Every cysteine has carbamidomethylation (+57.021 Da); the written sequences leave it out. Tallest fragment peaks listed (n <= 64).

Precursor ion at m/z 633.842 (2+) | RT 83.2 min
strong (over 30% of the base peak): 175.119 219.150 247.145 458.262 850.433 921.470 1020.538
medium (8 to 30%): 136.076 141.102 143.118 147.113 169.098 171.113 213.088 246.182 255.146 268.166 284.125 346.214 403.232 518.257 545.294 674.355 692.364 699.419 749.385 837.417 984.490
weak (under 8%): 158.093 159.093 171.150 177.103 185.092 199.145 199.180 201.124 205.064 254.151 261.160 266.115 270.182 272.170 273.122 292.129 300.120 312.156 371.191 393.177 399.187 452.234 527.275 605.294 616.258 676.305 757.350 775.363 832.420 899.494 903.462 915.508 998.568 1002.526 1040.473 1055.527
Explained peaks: 147.11 [y1+ +K]; 246.18 [y2+ +V]; 458.26 [y4+ +PD]; 545.29 [y5+ +S]; 692.36 [y6+ +F]; 749.39 [y7+ +G]; 850.43 [y8+ +T]; 921.47 [y9+ +A]; 1020.54 [y10+ +V]; 247.15 [b2+ +FV]; 346.21 [b3+ +V]; 674.36 [y6-H2O+]; 832.42 [y8-H2O+]; 903.46 [y9-H2O+]; 452.23 [y9-H2O++]; 1002.53 [y10-H2O+]; 219.15 [a2+]; 143.12 [internal VA-CO]; 171.11 [internal VA]; 171.15 [internal VV-CO]; 185.09 [internal SP]; 199.15 [internal VV]; 213.09 [internal PD]; 270.18 [internal VVA]; 292.13 [internal GFS]; 300.12 [internal SPD]; 312.16 [internal PDV]; 393.18 [internal TGFS]; 399.19 [internal SPDV]
Possible sequences: {"FVVATGFSPDVK": 0.99}
Mods: none
Calculated monoisotopic mass: 1265.6656 Da
Bond coverage: 9 of 11
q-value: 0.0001
Protein's organism: Bombyx mori

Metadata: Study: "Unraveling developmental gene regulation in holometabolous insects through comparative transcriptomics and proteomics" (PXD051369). Species of origin: Bombyx mori. The sample: material: whole animal; time: pupa, day 3 post-pupation; stage: pupa. Digestion: trypsin. Tandem mass spectra were obtained on Orbitrap Exploris 480 by means of HCD fragmentation.